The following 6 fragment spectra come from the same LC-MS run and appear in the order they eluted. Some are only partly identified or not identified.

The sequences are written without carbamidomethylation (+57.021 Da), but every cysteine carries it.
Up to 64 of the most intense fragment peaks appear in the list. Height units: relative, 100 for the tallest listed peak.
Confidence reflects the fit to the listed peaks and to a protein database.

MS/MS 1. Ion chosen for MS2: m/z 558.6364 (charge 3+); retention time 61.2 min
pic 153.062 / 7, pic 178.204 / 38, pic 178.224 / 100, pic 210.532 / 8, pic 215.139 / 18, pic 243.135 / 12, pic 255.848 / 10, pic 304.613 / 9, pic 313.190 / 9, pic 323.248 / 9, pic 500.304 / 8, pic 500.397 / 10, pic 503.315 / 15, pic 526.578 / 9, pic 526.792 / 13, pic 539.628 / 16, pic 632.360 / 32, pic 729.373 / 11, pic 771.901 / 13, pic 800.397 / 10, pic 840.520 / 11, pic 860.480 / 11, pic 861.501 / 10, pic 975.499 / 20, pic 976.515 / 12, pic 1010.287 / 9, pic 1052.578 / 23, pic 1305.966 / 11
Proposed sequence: LEK(gg)TIDDLEDKLK, probability 90%
Chemical formula: C72H124N18O27
Cleavages seen: 5 of 12
Assigned peaks: 632.360 (y(5)+); 975.499 (y(8)+); 215.139 (a(2)+); 503.315 (y(4)+); 771.901 (y(12)-H2O++); 243.135 (b(2)+); 860.480 (y(7)+)

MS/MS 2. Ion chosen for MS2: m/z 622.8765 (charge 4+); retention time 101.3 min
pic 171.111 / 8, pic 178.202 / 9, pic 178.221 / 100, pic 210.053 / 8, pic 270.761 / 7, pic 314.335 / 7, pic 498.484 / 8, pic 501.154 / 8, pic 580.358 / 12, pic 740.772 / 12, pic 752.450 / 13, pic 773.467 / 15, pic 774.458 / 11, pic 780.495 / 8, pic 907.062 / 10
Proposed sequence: AVVDKVFFSRLIQILKIM(ox)VPR, probability 60%
Assigned peaks: 773.467 (y(19)+++); 752.450 (b(13)++); 171.111 (b(2)+)

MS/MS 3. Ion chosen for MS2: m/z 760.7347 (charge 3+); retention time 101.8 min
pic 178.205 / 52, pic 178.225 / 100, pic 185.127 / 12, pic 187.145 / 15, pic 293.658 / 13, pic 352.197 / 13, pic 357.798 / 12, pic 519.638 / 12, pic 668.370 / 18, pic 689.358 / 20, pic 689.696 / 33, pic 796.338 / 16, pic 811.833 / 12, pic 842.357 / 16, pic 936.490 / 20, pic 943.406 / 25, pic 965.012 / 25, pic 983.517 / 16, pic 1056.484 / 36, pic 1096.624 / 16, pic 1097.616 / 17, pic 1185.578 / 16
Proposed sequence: TIHGLIYNALKLFMEM(ox)NQK, probability 65%; else TIHGLIYNALKLFM(ox)EMNQK, probability 25%
Localization is not certain.
Assigned peaks under the best match: 1056.484 (y(8)+); 689.696 (y(17)+++ isotope); 965.012 (y(16)++); 943.406 (y(7)+); 689.358 (y(17)+++); 936.490 (y(15)++); 1096.624 (b(10)+); 796.338 (y(6)+); 983.517 (b(9)+); 187.145 (a(2)+); 352.197 (b(3)+)

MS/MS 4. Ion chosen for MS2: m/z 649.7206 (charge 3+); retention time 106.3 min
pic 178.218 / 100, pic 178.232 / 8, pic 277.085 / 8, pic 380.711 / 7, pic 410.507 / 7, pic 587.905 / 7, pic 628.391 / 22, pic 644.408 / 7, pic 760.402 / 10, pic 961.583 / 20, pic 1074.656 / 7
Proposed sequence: RTILEM(ox)LLGFLKLQQK, probability 90%
Chemical formula: C89H155N23O23S
Cleavages seen: 4 of 15
Assigned peaks: 628.391 (parent-CH4SO+++); 961.583 (y(8)+); 760.402 (b(6)+); 1074.656 (y(9)+); 644.408 (y(5)+); 380.711 (b(6)++)

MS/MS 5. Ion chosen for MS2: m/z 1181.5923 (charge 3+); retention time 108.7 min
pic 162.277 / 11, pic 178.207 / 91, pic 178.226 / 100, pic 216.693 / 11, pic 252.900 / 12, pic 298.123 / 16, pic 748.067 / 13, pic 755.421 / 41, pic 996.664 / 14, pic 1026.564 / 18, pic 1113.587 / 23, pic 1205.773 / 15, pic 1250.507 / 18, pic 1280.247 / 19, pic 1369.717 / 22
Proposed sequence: QADCHINNLYNTVFWALIQQSGLTPVQAQGR, probability 60%
Assigned peaks: 755.421 (y(7)+); 1113.587 (y(11)+); 1369.717 (y(13)+); 1026.564 (y(10)+)

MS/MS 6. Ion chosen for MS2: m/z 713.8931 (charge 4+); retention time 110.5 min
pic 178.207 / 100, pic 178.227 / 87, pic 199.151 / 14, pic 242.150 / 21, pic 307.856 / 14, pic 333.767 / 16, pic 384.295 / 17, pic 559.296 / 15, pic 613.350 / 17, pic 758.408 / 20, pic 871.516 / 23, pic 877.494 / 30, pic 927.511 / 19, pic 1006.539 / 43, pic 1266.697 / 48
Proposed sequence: ILQQAGFIQFAQLQFLEAK(gg)ELFR, probability 90%
Chemical formula: C134H206N34O35
Cleavages seen: 6 of 22
Assigned peaks: 1266.697 (y(9)+); 1006.539 (y(7)+); 877.494 (y(6)+); 871.516 (b(8)+); 758.408 (b(7)+); 927.511 (y(14)++)

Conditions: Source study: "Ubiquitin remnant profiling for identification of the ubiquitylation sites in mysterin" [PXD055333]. Organism: Homo sapiens. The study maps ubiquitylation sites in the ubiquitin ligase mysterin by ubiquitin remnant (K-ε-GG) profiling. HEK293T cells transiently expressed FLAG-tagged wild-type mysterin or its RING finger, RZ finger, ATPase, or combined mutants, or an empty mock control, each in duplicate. Recorded for this sample: strain: HEK293T; material: cells; genotype: mysterin RING finger and RZ finger mutant (H4014N/H4509A) overexpression; extract: K-ε-GG ubiquitin remnant peptide enrichment. The enzyme used for digestion was trypsin. The fragmentation method was HCD, and the measurements were made on Orbitrap Fusion Lumos.